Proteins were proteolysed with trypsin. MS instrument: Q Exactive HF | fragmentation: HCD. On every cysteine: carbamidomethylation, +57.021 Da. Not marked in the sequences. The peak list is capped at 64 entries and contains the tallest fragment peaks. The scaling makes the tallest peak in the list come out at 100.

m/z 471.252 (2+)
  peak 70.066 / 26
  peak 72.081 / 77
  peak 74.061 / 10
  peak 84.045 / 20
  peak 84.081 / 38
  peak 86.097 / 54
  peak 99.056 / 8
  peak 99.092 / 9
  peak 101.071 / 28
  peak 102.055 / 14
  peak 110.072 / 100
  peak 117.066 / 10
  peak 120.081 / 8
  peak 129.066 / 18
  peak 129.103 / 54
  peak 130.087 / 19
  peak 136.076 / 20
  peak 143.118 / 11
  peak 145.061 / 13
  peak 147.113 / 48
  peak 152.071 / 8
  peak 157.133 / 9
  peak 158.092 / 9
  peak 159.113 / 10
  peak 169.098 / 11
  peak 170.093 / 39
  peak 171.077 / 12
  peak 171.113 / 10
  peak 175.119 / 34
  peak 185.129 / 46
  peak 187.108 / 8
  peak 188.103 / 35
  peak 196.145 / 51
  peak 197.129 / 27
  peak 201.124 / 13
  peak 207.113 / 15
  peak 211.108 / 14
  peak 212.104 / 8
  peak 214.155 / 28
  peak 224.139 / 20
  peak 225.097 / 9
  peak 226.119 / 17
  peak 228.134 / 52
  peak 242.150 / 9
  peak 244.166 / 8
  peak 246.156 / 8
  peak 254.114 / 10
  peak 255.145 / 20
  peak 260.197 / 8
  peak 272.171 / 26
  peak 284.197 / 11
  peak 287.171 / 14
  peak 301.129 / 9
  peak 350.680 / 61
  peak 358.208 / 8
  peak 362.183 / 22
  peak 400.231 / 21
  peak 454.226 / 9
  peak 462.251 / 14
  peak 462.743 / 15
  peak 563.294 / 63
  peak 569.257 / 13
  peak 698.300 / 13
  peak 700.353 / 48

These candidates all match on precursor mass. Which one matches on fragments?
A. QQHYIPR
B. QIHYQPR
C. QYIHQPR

Answer: B
Matches (b and y ions) = 2 for A, 7 for B and 3 for C.

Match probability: 98%
What each peak is: 70.066 = immonium P, 84.045 = immonium Q-NH3, 86.097 = immonium L/I, 101.071 = a1, 110.072 = immonium H, 136.076 = immonium Y, 158.092 = y1-NH3, 175.119 = y1, 214.155 = a2, 224.139 = b2-H2O, 226.119 = int QP, 242.150 = b2, 255.145 = y2-NH3, 272.171 = y2, 301.129 = int HY, 350.680 = y5++, 362.183 = b3-NH3, 400.231 = y3, 462.743 = precursor-NH3++, 563.294 = y4, 700.353 = y5